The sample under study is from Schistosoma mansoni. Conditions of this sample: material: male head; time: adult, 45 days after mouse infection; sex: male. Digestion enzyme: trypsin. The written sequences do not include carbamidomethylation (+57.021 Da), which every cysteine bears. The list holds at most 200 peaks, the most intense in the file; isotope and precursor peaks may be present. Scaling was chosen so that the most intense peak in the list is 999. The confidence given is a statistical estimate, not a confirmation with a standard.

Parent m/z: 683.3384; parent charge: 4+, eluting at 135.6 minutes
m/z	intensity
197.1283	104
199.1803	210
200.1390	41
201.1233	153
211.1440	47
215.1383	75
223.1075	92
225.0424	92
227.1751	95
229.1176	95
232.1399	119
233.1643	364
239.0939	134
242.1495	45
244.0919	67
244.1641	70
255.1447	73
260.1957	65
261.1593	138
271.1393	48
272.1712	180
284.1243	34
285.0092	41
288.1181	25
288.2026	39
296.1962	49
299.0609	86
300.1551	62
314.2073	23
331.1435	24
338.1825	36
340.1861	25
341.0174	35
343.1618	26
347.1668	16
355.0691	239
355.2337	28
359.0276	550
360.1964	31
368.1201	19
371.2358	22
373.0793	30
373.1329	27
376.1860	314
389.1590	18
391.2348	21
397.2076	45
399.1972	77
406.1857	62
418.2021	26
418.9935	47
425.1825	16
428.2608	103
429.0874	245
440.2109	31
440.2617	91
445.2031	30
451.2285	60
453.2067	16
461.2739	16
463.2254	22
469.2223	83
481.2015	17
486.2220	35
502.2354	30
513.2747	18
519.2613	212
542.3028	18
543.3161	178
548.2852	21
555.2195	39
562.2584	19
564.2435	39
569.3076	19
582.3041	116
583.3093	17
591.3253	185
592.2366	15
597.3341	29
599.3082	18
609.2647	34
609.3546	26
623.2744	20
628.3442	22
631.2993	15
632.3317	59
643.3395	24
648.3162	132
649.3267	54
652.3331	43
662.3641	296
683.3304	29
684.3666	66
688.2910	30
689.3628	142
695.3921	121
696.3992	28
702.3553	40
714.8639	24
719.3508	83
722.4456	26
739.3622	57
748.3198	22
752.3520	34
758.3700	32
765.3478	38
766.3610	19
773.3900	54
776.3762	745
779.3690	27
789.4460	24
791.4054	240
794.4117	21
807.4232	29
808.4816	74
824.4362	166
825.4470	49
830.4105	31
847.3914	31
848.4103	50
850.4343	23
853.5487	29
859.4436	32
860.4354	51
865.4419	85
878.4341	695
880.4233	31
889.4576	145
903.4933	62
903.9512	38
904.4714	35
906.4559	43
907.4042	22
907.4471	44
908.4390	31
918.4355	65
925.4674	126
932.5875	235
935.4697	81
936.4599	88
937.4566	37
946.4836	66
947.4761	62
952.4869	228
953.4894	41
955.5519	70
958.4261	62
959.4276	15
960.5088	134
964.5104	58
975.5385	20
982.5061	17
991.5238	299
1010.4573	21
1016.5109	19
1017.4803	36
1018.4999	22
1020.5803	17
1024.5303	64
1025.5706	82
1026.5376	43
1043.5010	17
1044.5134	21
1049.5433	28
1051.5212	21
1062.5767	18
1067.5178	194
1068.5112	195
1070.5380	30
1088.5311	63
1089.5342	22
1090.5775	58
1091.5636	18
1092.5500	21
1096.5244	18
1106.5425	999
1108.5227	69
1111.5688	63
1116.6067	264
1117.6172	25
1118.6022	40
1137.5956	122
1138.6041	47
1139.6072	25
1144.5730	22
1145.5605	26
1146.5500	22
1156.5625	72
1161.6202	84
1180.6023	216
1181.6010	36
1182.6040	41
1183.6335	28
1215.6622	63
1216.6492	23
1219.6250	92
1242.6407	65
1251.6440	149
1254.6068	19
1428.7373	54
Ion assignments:
406.1857: y3
519.2613: y4
648.3162: y5
719.3508: y6
776.3762: y7
889.4576: y8
946.4836: y9
1044.5134: y19^2+
1242.6407: b11
1428.7373: b12
714.8639: b12^2+
652.3331: b17^3+
1106.5425: b20^2+
389.1590: y3-17
502.2354: y4-17
631.2993: y5-17
758.3700: y7-18
1092.5500: y20-17^2+
Interpretation: KTHYLVTVENGWPVCGIGAEICAR
Reliability: fairly confident
Could also be: none
Modifications: only the fixed ones
Chemical formula: C120H188N34O35S2
Calculated monoisotopic mass: 2729.3418 Da
Mass error: -6.3 ppm
Matched intensity: 17%
Bonds covered: 10 of 23
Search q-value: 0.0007
Protein match: Pyruvate dehydrogenase E1 component subunit beta (A0A3Q0KBK2)
Position in protein: 286-309
Probable second peptide in the scan: FLDLSEAYGVPR, charge 2, m/z 683.85; its peaks: b2 261.1593, y2 272.1712, b3 376.1860, y4 428.2608, y5 591.3253, y6 662.3641, y7 791.4054, y8 878.4341, y9 991.5238, y11 1219.6250